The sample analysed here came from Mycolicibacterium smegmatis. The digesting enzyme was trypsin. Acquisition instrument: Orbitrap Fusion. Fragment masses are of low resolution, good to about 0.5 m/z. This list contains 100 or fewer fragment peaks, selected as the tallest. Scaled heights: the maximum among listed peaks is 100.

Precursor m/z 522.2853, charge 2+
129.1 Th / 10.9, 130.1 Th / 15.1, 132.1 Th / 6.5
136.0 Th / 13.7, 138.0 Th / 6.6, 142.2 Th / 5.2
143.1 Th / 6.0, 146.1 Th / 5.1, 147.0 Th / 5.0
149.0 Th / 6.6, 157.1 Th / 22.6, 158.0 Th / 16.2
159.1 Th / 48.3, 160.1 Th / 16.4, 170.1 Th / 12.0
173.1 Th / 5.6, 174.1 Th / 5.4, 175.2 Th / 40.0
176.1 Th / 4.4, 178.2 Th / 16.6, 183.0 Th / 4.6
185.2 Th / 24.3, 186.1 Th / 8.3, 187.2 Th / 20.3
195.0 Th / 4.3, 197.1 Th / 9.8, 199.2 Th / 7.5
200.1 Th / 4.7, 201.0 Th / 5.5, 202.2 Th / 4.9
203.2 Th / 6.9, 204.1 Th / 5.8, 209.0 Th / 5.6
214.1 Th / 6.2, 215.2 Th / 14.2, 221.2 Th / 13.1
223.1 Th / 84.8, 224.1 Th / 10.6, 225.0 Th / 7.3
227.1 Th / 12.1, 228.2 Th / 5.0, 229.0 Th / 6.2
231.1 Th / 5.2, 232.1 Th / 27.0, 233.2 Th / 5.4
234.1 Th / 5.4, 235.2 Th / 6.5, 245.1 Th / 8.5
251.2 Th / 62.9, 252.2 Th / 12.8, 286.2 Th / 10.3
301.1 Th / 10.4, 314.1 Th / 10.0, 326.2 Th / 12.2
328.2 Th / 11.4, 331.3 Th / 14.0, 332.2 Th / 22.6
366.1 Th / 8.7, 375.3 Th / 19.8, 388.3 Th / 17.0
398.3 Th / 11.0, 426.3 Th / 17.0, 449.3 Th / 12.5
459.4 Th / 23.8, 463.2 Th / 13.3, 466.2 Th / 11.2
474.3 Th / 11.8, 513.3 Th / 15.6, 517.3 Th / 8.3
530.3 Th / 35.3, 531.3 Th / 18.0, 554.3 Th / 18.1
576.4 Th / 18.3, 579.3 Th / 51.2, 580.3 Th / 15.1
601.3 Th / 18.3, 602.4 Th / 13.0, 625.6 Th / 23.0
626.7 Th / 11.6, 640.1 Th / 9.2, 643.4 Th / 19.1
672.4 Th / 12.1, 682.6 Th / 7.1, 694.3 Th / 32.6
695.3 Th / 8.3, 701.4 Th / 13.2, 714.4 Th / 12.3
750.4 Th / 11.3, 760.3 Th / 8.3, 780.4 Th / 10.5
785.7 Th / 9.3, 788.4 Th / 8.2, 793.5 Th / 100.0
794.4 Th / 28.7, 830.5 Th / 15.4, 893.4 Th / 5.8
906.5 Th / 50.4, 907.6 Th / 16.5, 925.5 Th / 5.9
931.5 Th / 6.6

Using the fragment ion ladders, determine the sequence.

Precursor neutral mass is 1042.556 Da (m/z 522.2853, charge state 2+).

y-ion series, C-terminus onward, starting at 19.018 (water plus a proton):
y1 175.2: +156.2 = R
y2 232.1: +56.9 = G
y4 466.2: +234.1 = a mass that would fit A + Y, or F + S, or H + P, or M(+15.99) + S
y5 579.3: +113.1 = L/I
y6 694.3: +115.0 = D
y7 793.5: +99.2 = V
y8 906.5: +113.0 = L/I
From the final y ion to the full peptide (MH+): 137.1 = H

Combined: HLVDL{234.1}GR. These steps give only the mass of each gap. L stands for leucine or isoleucine, which have the same mass.

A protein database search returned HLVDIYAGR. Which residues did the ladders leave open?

YA accounts for the 234.1 gap (calc. 234.100).
Calculated mass 1042.556 Da; observed 1042.556 Da.

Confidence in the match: 99%
Annotated peaks:
imm(Y): 136.0
y1-18: 157.1
y1: 175.2
y2-18: 214.1
a2: 223.1
y2: 232.1
b2: 251.2
y3-17: 286.2
b3-18: 332.2
y4: 466.2
p-18^2+: 513.3
y5: 579.3
y5 isotope: 580.3
y6: 694.3
y6 isotope: 695.3
y7: 793.5
y8: 906.5
y8 isotope: 907.6